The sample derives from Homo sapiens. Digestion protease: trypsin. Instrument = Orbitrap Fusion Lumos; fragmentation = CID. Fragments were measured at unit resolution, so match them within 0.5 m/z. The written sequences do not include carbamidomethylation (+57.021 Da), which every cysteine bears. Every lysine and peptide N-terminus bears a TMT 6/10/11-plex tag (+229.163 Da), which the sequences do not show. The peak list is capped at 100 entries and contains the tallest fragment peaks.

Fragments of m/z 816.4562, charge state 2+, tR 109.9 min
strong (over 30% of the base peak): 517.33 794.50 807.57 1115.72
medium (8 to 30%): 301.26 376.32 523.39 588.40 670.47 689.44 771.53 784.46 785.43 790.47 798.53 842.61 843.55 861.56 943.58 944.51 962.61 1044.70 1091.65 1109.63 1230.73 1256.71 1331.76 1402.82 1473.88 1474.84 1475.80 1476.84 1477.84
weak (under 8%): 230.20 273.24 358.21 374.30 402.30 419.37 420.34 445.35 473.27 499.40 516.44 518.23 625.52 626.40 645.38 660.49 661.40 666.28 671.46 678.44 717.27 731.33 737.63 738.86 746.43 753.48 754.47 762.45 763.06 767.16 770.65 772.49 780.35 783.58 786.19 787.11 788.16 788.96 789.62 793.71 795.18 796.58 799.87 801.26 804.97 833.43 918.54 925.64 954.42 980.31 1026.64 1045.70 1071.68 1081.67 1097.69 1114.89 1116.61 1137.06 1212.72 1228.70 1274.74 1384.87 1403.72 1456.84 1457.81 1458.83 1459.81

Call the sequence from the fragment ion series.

Since the precursor at m/z 816.4562 has charge 2+, its neutral mass is 1630.898 Da.

y fragments, read from the C-terminus, starting with one water and one proton (19.018):
y1 376.32: +357.30 = K(+229.16)
y2 523.39: +147.07 = F
y3 670.47: +147.08 = F
y4 771.53: +101.06 = T
y5 842.61: +71.08 = A
y6 943.58: +100.97 = T
y7 1044.70: +101.12 = T
y8 1115.72: +71.02 = A
y9 1230.73: +115.01 = D
y10 1331.76: +101.03 = T
From the final y ion to the full peptide (MH+): 300.15 = A with the terminal +229.16

Series: b; read from: N-terminus; start: a proton (1.007):
b1 301.26: +300.25 = A with the terminal +229.16
b2 402.30: +101.04 = T
b3 517.33: +115.03 = D
b4 588.40: +71.07 = A
b5 689.44: +101.04 = T
b6 790.47: +101.03 = T
b7 861.56: +71.09 = A
b8 962.61: +101.05 = T
b9 1109.63: +147.02 = F
b10 1256.71: +147.08 = F
From the final b ion to the full peptide (MH+, water subtracted): 357.18 = K(+229.16)

The assignment is ATDATTATFFK, and calculation gives its mass as 1630.897 Da.

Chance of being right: 99%
Ion assignments:
273.24 → a1+
301.26 → b1+
374.30 → a2+
376.32 → y1+
402.30 → b2+
499.40 → b3-H2O+
517.33 → b3+
518.23 → b3+ isotope
523.39 → y2+
588.40 → b4+
661.40 → a5+
670.47 → y3+
689.44 → b5+
753.48 → y4-H2O+
754.47 → y4-NH3+
762.45 → a6+
771.53 → y4+
790.47 → b6+
807.57 → prec-H2O++
842.61 → y5+
861.56 → b7+
925.64 → y6-H2O+
943.58 → y6+
962.61 → b8+
1026.64 → y7-H2O+
1044.70 → y7+
1045.70 → y7+ isotope
1081.67 → a9+
1091.65 → b9-H2O+
1097.69 → y8-H2O+
1109.63 → b9+
1115.72 → y8+
1116.61 → y8+ isotope
1212.72 → y9-H2O+
1228.70 → a10+
1230.73 → y9+
1256.71 → b10+
1331.76 → y10+